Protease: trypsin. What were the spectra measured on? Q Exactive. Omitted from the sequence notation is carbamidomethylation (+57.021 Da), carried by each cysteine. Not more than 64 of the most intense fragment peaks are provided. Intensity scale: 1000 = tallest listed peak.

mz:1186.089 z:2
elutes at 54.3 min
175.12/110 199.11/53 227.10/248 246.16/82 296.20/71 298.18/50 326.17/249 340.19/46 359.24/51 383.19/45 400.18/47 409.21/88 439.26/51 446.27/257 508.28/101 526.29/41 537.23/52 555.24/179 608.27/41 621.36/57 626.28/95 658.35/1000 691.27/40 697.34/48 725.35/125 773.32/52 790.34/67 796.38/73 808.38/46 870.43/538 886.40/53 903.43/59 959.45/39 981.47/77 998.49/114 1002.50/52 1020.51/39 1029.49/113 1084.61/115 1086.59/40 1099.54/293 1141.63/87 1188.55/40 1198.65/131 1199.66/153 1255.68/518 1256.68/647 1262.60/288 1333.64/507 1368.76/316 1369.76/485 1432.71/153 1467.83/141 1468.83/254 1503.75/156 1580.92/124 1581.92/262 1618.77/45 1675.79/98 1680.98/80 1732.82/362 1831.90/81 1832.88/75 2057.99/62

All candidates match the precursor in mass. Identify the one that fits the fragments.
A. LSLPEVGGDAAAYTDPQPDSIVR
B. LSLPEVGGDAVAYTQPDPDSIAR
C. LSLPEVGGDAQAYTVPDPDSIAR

B - LSLPEVGGDAVAYTQPDPDSIAR.

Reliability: confident
Peak assignments:
y1 +R: 175.12
y2 +A: 246.16
y3 +I: 359.24
y4 +S: 446.27
y6 +PD: 658.35
y8 +PD: 870.43
y9 +Q: 998.49
y10 +T: 1099.54
y11 +Y: 1262.60
y12 +A: 1333.64
y13 +V: 1432.71
y14 +A: 1503.75
y15 +D: 1618.77
y16 +G: 1675.79
y17 +G: 1732.82
y18 +V: 1831.90
y20 +PE: 2057.99
y20++: 1029.49
y9-NH3: 981.47
b3-H2O: 296.20
b6-H2O: 621.36
int(PE-CO): 199.11
int(PE): 227.10
int(SLP): 298.18
int(PEV): 326.17
int(LPE): 340.19
int(PEVG): 383.19
int(LPEV): 439.26
int(PEVGGD): 555.24
Apparently also in the isolation window: MENSTQVLVIGGGPGGATTAGLLAR, charge 2, m/z 1185.63; its peaks: b6 691.27, b7 790.34, b8 903.43, b9 1002.50, y12 1084.61, y13 1141.63, y14 1198.65, y15 1255.68, y16 1368.76, y17 1467.83, y18 1580.92